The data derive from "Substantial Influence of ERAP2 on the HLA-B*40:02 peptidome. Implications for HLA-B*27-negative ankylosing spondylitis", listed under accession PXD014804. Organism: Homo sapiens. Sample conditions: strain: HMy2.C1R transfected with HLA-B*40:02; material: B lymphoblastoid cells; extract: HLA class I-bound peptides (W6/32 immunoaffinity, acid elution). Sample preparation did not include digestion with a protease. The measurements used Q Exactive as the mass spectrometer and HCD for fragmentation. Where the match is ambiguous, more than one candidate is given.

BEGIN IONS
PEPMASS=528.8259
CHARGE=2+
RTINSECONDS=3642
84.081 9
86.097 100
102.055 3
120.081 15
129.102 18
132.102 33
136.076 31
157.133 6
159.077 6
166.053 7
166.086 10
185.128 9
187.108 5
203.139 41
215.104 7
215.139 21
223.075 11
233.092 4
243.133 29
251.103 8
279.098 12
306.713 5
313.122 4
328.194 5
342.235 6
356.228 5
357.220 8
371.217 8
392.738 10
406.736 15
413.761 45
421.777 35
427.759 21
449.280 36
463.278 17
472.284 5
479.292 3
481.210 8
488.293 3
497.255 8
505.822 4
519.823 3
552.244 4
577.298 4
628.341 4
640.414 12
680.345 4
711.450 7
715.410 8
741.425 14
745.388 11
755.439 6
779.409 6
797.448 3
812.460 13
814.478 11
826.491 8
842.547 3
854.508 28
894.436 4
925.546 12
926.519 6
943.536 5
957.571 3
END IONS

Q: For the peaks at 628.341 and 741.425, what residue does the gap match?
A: They sit 113.084 apart, and that matches leucine or isoleucine (L/I) (residue mass 113.084).

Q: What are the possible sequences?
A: VDKRELIAL, probability 99%

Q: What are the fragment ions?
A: 132.102 -> y1 +L, 203.139 -> y2 +A, 842.547 -> y7, 421.777 -> y7++, 957.571 -> y8 +D, 479.292 -> y8++, 215.104 -> b2 +VD, 628.341 -> b5 +KRE, 741.425 -> b6 +L, 371.217 -> b6++, 854.508 -> b7 +I, 427.759 -> b7++, 925.546 -> b8 +A, 463.278 -> b8++, 185.128 -> y2-H2O, 187.108 -> a2, 519.823 -> p-H2O++, 215.139 -> int(EL-CO), 243.133 -> int(EL), 84.081 -> K-NH3 immonium, 86.097 -> L/I immonium, 102.055 -> E immonium
Likely co-fragmented peptide: YDVKAPAM(+15.99)F/2 at m/z 529.26, with 166.086 -> y1, 279.098 -> b2, 313.122 -> y2, 481.210 -> y4, 577.298 -> b5, 680.345 -> y6, 745.388 -> b7, 779.409 -> y7, 894.436 -> y8